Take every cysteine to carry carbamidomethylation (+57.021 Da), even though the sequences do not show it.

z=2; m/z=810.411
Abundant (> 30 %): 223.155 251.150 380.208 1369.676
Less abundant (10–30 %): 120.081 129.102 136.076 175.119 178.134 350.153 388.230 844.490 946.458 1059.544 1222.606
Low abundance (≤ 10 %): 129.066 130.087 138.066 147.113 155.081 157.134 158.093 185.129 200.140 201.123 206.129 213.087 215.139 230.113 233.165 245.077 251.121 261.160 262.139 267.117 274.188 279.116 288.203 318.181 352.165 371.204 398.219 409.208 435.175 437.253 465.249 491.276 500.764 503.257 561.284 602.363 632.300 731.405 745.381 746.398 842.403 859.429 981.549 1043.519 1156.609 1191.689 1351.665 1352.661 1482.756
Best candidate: HIFYLSNIEN[+0.9840]NVR
Match probability: 0.99
Mods: deamidation on N10; Elemental formula: C73H110N20O22; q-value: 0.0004; Measured neutral mass: 1618.807 Da
Ions assigned:
y1 +R	175.12
y2 +V	274.19
y3 +N	388.23
y4 +N[+0.9840]	503.26
y5 +E	632.30
y6 +I	745.38
y7 +N	859.43
y8 +S	946.46
y9 +L	1059.54
y10 +Y	1222.61
y11 +F	1369.68
y12 +I	1482.76
b2 +HI	251.15
b3 +F	398.22
b4 +Y	561.28
y1-NH3	158.09
y3-NH3	371.20
y7-NH3	842.40
y11-H2O	1351.67
b3-H2O	380.21
a2	223.16
LS internal	201.12
IF-CO internal	233.17
EN[+0.9840] internal	245.08
IF internal	261.16
Imm-F	120.08
Imm-Y	136.08
y11-H2O 13C	1352.66

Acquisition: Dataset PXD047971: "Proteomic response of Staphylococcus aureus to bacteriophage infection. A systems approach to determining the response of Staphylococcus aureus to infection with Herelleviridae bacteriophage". Source organism: Staphylococcus aureus. Sample conditions: strain: SA191REV (sequence type 239); material: cells; medium: LB. Protease for the digest: trypsin. Data were collected on Q Exactive HF.